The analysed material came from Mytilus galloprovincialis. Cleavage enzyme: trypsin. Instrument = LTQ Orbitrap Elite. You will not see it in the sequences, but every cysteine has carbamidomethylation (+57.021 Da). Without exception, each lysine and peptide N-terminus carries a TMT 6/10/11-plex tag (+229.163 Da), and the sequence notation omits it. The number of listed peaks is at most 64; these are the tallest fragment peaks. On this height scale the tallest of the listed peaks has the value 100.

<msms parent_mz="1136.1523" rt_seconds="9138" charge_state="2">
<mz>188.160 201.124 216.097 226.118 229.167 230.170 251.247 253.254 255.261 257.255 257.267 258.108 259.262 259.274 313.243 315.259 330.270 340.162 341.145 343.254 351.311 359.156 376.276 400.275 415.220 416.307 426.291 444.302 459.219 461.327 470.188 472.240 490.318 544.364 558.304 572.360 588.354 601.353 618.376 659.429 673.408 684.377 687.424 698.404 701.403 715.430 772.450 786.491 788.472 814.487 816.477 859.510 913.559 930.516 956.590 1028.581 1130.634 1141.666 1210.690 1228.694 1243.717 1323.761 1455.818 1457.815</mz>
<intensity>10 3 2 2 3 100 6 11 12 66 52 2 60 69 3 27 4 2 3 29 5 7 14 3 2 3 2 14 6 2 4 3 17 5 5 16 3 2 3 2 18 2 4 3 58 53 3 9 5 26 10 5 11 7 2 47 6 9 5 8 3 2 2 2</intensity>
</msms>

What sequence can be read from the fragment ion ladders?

The precursor ion at m/z 1136.1523 carries charge 2+, so its neutral mass is 2270.290 Da.

Reading from the C-terminal end, the y series starts at water plus a proton (19.018):
y1 376.276: +357.258 = K(+229.16)
y2 490.318: +114.042 = N
y3 618.376: +128.058 = Q
y4 715.430: +97.054 = P
y5 816.477: +101.047 = T
y6 930.516: +114.039 = N
y8 1130.634: +200.118 = a mass that would fit L/I + S, or T + V
y9 1243.717: +113.083 = L/I
y11 1457.815: +214.098 = a mass that would fit D + V
Intact peptide (MH+) less the final y ion: 813.48 = a gap (residues unknown)

b ions, from the N-terminus, starting at a proton (1.007):
b1 343.254: +342.247 = L/I with the terminal +229.16
b2 444.302: +101.048 = T
b3 572.360: +128.058 = Q
b4 701.403: +129.043 = E
b5 814.487: +113.084 = L/I
b6 913.559: +99.072 = V
b7 1028.581: +115.022 = D
b8 1141.666: +113.085 = L/I
b9 1228.694: +87.028 = S
b11 1455.818: +227.124 = a mass that would fit A + R, or L/I + N, or Q + V

The complement of y 930.516 lies 113.09 from b 1228.694: L/I

The assignment is ITQEIVDISLNTPQNK, and calculation gives its mass as 2270.289 Da. The mass differences alone cannot distinguish L from I.

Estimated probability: 0.99
Assigned peaks:
y1	376.276
y2	490.318
y3	618.376
y4	715.430
y5	816.477
y6	930.516
y8	1130.634
y9	1243.717
y11	1457.815
b1	343.254
b2	444.302
b3	572.360
b4	701.403
b5	814.487
b6	913.559
b7	1028.581
b8	1141.666
b9	1228.694
b11	1455.818
y3-NH3	601.353
y4-NH3	698.404
b2-H2O	426.291
b4-NH3	684.377
b9-H2O	1210.690
b10-H2O	1323.761
a1	315.259
a2	416.307
a3	544.364
a4	673.408
a5	786.491
int. IS	201.124
int. NT	216.097
int. PQ	226.118
int. QE	258.108
int. PQN	340.162
int. TQE-H2O	341.145
int. TQE	359.156
int. VDIS	415.220
int. TQEI	472.240
tag ion	230.170